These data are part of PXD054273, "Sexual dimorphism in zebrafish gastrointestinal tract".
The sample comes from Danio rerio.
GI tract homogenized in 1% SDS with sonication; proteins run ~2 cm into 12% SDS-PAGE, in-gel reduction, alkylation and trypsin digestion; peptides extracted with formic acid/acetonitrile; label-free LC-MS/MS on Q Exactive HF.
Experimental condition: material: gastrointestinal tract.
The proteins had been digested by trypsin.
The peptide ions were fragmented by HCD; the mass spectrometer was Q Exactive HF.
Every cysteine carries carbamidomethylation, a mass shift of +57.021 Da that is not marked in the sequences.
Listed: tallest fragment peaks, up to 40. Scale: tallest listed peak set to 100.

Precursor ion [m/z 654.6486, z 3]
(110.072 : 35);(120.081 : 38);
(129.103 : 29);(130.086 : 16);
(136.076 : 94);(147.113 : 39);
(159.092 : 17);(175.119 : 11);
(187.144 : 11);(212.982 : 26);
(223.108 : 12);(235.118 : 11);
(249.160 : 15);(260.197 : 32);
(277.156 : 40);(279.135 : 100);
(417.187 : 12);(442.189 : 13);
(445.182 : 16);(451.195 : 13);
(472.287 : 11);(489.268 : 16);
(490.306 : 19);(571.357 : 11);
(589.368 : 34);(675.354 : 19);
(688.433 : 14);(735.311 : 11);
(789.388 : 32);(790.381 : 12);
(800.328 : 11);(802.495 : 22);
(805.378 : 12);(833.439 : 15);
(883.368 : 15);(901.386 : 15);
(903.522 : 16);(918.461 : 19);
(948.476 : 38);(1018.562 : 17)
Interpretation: HPSYNSNTLDN(deam)DVMLIK, strong
Mods: deamidation on N11; Precursor mass error: +2.0 ppm; Bonds covered: 8 of 16; From protein: trypsin (prss1, Q561Z7); Residues: 97-113; Organism: Danio rerio; Precursor neutral mass: 1960.924 Da
Fragment assignments:
147.113  y1 +K
260.197  y2 +I
187.144  y3++ +L
833.439  y7
948.476  y8 +D
235.118  b2 +HP
800.328  b7
901.386  b8 +T
451.195  b8++
129.103  y1-H2O
130.086  y1-NH3
883.368  b8-H2O
442.189  b8-H2O++
110.072  immonium H
136.076  immonium Y